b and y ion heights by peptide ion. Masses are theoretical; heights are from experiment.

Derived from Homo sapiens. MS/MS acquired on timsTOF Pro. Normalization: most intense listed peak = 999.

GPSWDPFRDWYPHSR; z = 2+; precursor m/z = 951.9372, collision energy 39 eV
496.26 166 y4
543.22 389 b5
659.33 777 y5
845.41 943 y6
943.44 740 b8
960.43 666 y7
1058.47 370 b9
1263.60 999 y9

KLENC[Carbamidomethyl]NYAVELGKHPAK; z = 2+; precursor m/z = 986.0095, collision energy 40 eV
315.20 999 y3
371.23 901 b3
452.26 536 y4
1092.51 268 b9
1600.79 268 y14

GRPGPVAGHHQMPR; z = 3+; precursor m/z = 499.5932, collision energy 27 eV
272.17 808 y2
334.67 618 y5 2+
403.21 662 y3
415.23 471 b9 2+
431.71 270 y7 2+
483.75 999 b10 2+
531.27 920 y4
547.78 539 b11 2+
564.33 618 b6
593.80 763 y11 2+
635.36 427 b7
642.32 236 y12 2+
668.33 629 y5
692.38 595 b8
805.39 382 y6
829.44 393 b9
862.41 471 y7
933.45 359 y8

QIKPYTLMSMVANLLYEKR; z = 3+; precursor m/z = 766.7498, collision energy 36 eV
411.25 846 y6 2+
422.75 435 b7 2+
468.27 740 y7 2+
531.79 270 b9 2+
553.32 928 y9 2+
595.32 470 y4
597.31 494 b10 2+
618.84 776 y10 2+
646.84 270 b11 2+
662.36 787 y11 2+
708.40 670 y5
727.88 776 y12 2+
731.41 247 b6
821.49 740 y6
834.94 223 y14 2+
844.49 987 b7
935.53 247 y7
965.00 646 y16 2+
975.53 306 b8
1006.57 999 y8
1029.05 717 y17 2+
1062.57 235 b9
1085.59 341 y18 2+
1105.64 811 y9
1193.61 118 b10
1236.68 447 y10
1323.71 235 y11
1454.75 529 y12

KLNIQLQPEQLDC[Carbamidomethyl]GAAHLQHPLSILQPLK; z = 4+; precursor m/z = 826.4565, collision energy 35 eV
299.19 625 b5 2+
468.29 643 b8 2+
469.31 434 b4
504.83 391 y9 2+
597.37 191 b5
598.39 608 y5
653.38 469 b11 2+
710.46 391 b6
762.46 426 y13 2+
838.51 999 b7
862.00 408 y16 2+
942.02 947 y17 2+
999.53 504 y18 2+
1056.08 287 y19 2+
1064.61 434 b9
1120.10 565 y20 2+
1184.63 165 y21 2+
1233.15 400 y22 2+
1420.78 243 b12

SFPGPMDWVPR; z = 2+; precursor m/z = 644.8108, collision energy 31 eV
557.32 908 y4
672.35 454 y5
900.44 999 y7
957.46 381 y8
1054.51 654 y9

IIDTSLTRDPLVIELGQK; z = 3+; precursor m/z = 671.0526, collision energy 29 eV
342.20 560 b3
344.21 504 y6 2+
445.28 280 y4
498.81 196 y9 2+
508.27 663 b9 2+
530.28 187 b5
556.32 233 y10 2+
556.80 448 b10 2+
574.32 430 y5
684.90 355 y12 2+
687.40 635 y6
741.44 336 y13 2+
784.95 430 y14 2+
786.47 467 y7
835.48 532 y15 2+
892.99 999 y16 2+
899.56 318 y8
949.53 691 y17 2+
996.61 355 y9
1112.59 224 b10
1225.68 205 b11
1324.75 177 b12

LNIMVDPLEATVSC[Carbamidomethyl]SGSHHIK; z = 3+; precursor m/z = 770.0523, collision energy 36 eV
228.13 602 b2
341.22 435 b3
397.26 141 y3
463.22 768 y8 2+
472.26 115 b4
556.27 410 y10 2+
571.33 538 b5
621.35 423 y5
642.31 986 y12 2+
678.37 128 y6
706.83 999 y13 2+
783.41 474 b7
811.90 845 y15 2+
869.41 704 y16 2+
896.49 500 b8
918.95 128 y17 2+
925.43 282 y8
984.47 973 y18 2+
1012.46 295 y9
1041.01 897 y19 2+
1096.57 551 b10
1212.58 448 y11
1283.62 461 y12
1412.66 384 y13

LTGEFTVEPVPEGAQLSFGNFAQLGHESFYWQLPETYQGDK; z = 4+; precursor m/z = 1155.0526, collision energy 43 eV
319.16 698 y3
447.22 190 y4
469.22 619 y8 2+
548.27 682 b5
711.33 380 y6
748.39 491 b7
877.43 159 b8
937.43 999 y8
1050.51 650 y9
1073.55 206 b10
1272.60 761 y21 2+
1299.65 491 b12
1329.62 729 y22 2+
1545.75 602 b29 2+
1627.28 698 b30 2+

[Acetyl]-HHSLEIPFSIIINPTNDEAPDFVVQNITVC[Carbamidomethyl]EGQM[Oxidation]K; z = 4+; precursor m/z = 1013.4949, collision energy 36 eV
759.38 825 b6
761.37 290 y13 2+
772.42 159 b13 2+
1098.50 680 y19 2+
1155.52 579 y20 2+
1192.08 290 b21 2+
1254.57 999 y22 2+
1311.59 594 y23 2+
1543.83 622 b13
1646.80 130 y29 2+

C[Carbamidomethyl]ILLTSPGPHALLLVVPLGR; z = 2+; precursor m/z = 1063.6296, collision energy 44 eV
442.28 539 y4
500.29 523 b4
541.35 396 y5
601.34 555 b5
640.41 365 y6
753.50 555 y7
1260.68 666 b12
1341.84 174 y13
1438.89 698 y14
1525.92 174 y15
1585.91 999 b15